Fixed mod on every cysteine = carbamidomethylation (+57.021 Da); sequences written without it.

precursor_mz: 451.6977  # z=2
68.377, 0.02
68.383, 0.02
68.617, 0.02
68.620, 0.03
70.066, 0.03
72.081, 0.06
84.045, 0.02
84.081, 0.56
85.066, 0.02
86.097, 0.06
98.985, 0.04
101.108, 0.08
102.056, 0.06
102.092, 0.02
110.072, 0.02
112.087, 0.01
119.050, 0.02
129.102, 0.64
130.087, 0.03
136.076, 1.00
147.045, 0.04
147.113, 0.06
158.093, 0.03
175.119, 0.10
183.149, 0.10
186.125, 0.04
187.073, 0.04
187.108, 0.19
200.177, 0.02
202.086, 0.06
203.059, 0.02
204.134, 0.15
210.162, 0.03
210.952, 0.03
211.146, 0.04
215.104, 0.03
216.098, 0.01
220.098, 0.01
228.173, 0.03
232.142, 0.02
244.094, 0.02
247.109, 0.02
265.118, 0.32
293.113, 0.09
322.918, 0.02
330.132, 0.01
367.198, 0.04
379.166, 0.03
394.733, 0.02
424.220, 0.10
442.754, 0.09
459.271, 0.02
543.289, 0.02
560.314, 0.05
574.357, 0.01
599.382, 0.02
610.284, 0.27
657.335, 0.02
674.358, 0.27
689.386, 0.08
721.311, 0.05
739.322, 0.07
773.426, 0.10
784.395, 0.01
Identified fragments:
147.11: y(1) +K
204.13: y(2) +G
367.20: y(3) +Y
424.22: y(4) +G
610.28: y(6) +GE
739.32: y(7) +E
293.11: b(2) +YE
129.10: y(1)-H2O
130.09: y(1)-NH3
186.13: y(2)-H2O
187.11: y(2)-NH3
721.31: y(7)-H2O
265.12: a(2)
187.07: EG internal
244.09: GEG internal
84.05: immonium E-H2O
84.08: immonium K-NH3
101.11: immonium K
102.06: immonium E
136.08: immonium Y
Best candidate: YEGEGYGK (0.99)
Mods: none
Chemical formula: C40H55N9O15
Monoisotopic mass: 901.3818 Da
Precursor error: -1.0 ppm
From protein: Tryptophan--tRNA ligase (trpS, P67592)
Protein positions: 261-268
Taxon: Staphylococcus aureus
Order not fixed by the main ion series: G3-E4
Probably mixed in: KVNTNLGR (2+, m/z 451.26): y(1) 175.12, b(2) 228.17, y(2) 232.14, y(4) 459.27, y(5) 560.31, y(6) 674.36, y(7) 773.43

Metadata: Species: Staphylococcus aureus. Experimental condition: material: cytoplasmic proteins; method: label-free nanoLC-MS/MS. Protease: trypsin.